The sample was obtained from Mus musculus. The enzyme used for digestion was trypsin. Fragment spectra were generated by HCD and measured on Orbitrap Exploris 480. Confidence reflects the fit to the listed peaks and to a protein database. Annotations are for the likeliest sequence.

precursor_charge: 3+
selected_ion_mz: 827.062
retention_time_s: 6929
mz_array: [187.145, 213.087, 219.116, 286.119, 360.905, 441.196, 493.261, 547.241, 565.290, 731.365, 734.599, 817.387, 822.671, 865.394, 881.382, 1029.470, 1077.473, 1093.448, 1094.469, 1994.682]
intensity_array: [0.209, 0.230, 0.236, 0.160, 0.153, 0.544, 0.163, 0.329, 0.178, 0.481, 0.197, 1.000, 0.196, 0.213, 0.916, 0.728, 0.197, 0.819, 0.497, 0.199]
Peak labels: 881.382 is y7, 441.196 is y7++, 1093.448 is y9 +PD, 547.241 is y9++, 731.365 is b6, 565.290 is b10++, 1029.470 is y9-CH4SO, 817.387 is y15-H2O++, 219.116 is a2, 213.087 is internal-PD
Best hit: M[+15.9949]VDQKLPGMIGSLPDPFGEEM[+15.9949]R, probability 0.50; else MVDQKLPGM[+15.9949]IGSLPDPFGEEM[+15.9949]R, probability 0.05; else other, probability 0.45
The peaks do not settle the modification site.